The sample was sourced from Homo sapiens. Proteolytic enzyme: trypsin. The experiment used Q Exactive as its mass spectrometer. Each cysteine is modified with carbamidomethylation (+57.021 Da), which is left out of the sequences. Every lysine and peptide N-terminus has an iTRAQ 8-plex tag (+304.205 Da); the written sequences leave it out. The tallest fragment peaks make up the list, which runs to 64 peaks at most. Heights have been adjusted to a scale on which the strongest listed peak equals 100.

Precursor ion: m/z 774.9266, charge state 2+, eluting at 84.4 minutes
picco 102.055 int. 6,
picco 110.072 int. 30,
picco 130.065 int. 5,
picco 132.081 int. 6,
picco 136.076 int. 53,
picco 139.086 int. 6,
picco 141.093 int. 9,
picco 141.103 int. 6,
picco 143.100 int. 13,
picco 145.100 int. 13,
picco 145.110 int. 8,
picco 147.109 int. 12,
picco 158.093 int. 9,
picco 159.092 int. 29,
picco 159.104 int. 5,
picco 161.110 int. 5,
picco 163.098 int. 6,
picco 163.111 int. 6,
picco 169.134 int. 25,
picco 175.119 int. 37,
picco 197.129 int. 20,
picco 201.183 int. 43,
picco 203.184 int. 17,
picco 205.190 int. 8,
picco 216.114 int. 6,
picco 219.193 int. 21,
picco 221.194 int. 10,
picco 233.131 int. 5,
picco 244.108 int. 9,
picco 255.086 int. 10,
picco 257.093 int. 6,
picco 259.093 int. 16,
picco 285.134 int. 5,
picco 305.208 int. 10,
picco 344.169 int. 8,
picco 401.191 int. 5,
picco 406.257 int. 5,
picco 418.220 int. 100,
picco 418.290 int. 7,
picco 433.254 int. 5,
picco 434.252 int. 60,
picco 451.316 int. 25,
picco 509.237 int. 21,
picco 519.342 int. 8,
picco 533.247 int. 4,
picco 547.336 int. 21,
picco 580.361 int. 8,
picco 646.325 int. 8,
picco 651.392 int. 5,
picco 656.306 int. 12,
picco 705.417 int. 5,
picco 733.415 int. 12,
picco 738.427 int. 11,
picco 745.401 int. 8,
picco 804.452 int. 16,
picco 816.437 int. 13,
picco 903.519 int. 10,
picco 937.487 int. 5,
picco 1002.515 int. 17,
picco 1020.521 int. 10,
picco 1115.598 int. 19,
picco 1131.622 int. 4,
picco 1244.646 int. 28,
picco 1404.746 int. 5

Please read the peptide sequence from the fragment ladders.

From precursor m/z 774.9266 and charge 2+, the neutral mass comes to 1547.839 Da.

The y-ion series, read from the C-terminus, with a start of 19.018 (water plus a proton):
y1 175.119: +156.101 = R
y3 418.220: +243.101 = possibly D + Q, or E + N, or G + W (order not shown)
y4 533.247: +115.027 = possibly D
y5 646.325: +113.078 = L/I
y6 745.401: +99.076 = V
y7 816.437: +71.036 = A
y8 1002.515: +186.078 = W
y9 1115.598: +113.083 = L/I
MH+ exceeds the last y ion by 433.25, corresponding to E with the terminal +304.21

b ladder from the N-terminus, baseline proton = 1.007:
b1 434.252: +433.245 = E with the terminal +304.21
b2 547.336: +113.084 = L/I
b3 733.415: +186.079 = W
b4 804.452: +71.037 = A
b5 903.519: +99.067 = V
b7 1131.622: +228.103 = possibly D + L/I, or E + V, or M + P, or N + N (order not shown)
Step from the last b ion to MH+ less water: 399.21 = a gap, not read here

Combined: ELWAVL[115.027][243.101]R. These steps give only the mass of each gap. Any L could be I.

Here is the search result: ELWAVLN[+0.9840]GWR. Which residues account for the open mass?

Gap 115.027 -> N[+0.9840] (115.027)
Gap 243.101 -> GW (243.101)
Calculated mass 1547.840 Da; observed 1547.839 Da.

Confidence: secure
Matched peaks: y1 +R 175.119, y3 +GW 418.220, y4 +N[+0.9840] 533.247, y5 +L 646.325, y6 +V 745.401, y7 +A 816.437, y8 +W 1002.515, y9 +L 1115.598, b1 +E 434.252, b2 +L 547.336, b3 +W 733.415, b4 +A 804.452, b5 +V 903.519, b7 +LN[+0.9840] 1131.622, y1-NH3 158.093, y2-NH3 344.169, y3-NH3 401.191, a1 406.257, a2 519.342, a3 705.417, int. GW-CO 216.114, int. GW 244.108, Imm-E 102.055, Imm-W 159.092